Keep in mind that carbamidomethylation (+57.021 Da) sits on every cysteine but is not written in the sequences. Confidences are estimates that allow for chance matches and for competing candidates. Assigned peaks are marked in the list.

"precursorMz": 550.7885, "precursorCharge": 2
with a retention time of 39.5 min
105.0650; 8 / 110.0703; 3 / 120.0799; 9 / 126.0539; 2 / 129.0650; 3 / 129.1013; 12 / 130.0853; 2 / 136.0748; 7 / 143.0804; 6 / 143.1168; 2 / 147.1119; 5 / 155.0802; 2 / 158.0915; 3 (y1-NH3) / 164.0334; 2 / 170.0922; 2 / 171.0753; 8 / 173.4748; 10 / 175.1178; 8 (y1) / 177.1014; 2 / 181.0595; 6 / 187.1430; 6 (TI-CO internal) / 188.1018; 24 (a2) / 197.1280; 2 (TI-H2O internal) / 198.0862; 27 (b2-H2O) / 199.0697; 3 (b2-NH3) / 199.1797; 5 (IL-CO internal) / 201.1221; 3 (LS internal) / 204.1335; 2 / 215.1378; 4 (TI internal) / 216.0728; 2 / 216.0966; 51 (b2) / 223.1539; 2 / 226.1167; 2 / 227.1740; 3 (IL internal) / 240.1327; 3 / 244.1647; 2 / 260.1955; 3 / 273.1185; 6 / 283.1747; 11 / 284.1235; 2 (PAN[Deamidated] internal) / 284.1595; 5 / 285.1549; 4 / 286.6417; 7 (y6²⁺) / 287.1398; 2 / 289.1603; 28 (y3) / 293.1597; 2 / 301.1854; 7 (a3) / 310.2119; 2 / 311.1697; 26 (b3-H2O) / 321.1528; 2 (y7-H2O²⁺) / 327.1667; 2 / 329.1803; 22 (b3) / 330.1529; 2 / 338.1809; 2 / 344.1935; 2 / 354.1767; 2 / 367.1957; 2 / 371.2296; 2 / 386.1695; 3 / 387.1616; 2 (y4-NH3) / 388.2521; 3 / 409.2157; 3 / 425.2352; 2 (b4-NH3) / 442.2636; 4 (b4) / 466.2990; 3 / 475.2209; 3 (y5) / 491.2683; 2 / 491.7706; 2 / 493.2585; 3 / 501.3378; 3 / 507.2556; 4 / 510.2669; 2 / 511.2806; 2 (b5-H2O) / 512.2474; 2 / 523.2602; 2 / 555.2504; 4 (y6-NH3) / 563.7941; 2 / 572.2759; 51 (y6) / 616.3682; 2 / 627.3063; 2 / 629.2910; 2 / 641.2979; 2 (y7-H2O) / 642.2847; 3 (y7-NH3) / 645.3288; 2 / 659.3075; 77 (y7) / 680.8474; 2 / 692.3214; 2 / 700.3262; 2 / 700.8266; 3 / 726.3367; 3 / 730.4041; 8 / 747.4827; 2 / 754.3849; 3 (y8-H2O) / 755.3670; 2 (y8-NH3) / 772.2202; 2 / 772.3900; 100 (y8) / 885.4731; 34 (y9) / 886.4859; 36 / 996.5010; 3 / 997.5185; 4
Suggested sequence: NTILSPAN[Deamidated]GGR
Probability: 0.98
Formula: C45H77N15O17
Calculated monoisotopic mass: 1099.5622 Da
Precursor error: +0.2 ppm
Share of listed intensity explained: 67%
Bonds covered: 7 of 10
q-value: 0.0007
Measured neutral mass: 1099.562 Da
Order not shown by the fragments: N1-T2, A7-N8

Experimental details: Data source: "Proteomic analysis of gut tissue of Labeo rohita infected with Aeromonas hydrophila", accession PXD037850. The sample was prepared from Labeo rohita. Recorded for this sample: material: intestine tissue; treatment: vehicle (PBS injection); time: 48 hours post infection. Protease used: trypsin. The peptide ions were fragmented by HCD; the mass spectrometer was Orbitrap Fusion.